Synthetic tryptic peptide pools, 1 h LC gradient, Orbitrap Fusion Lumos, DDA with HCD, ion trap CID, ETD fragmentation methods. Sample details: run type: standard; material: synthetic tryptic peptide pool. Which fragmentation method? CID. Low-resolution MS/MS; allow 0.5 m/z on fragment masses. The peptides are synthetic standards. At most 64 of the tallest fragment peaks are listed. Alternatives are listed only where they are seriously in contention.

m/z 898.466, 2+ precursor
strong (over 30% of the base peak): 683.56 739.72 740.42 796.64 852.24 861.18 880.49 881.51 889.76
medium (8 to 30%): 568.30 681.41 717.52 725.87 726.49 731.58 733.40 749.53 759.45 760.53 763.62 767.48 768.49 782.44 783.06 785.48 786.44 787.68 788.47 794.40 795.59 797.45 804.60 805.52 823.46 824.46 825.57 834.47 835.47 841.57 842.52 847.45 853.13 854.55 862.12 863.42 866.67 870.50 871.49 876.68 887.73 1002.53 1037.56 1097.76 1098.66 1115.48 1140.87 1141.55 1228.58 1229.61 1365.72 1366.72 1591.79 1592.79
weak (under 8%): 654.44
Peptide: ADIMTNLQDIIHLLEG
Probability: 99%
Molecular formula: C78H130N20O26S
Theoretical neutral mass: 1794.9186 Da
Matched intensity: 32%
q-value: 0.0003
Precursor neutral mass: 1794.917 Da
Cleavage: one end was not made by the enzyme
Order not fixed by the main ion series: A1-L7, Q8-D9, H12-L14
Fragment matches:
b15^2+: 861.18
b14^2+ or y14-H2O^2+: 796.64
y12^2+ or b12^2+: 683.56
parent-H2O^2+: 889.76
y14-NH3: 1592.79
b11: 1228.58
y5: 568.30
y9: 1037.56
y12 or b12: 1365.72
b14: 1591.79
y7: 794.40
b7: 759.45
y6: 681.41
b11 isotope: 1229.61
b9: 1002.53
b10: 1115.48